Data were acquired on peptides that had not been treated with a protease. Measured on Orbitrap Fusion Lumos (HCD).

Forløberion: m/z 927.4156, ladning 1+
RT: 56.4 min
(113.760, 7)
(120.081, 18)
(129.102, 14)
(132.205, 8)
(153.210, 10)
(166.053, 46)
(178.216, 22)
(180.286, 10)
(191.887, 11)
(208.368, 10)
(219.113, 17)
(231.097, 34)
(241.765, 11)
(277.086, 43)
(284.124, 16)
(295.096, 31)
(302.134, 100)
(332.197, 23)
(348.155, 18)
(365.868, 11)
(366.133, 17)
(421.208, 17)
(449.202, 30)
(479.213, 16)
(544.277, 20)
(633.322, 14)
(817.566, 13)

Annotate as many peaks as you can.
* 302.13 = b3
* 166.05 = y1
* 277.09 = y2-18
* 231.10 = b2
* 295.10 = y2
* 449.20 = b4
* 332.20 = internal AFL
* 544.28 = b5-18
* 120.08 = F immonium
* 348.16 = internal EAF
* 421.21 = a4
* 366.13 = y3
* 219.11 = internal AF
* 479.21 = y4
* 633.32 = b6

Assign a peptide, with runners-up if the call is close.
TEAFLAEM(+15.99)
Certainty: 0.99

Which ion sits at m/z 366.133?
m/z 366.133, ion y3, the last 3 residues (AEM), charge 1+.

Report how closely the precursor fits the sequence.
Taking 927.4128 as the calculated m/z, the error equals +3.0 ppm.

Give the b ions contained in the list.
b2, b3, b4 and b6.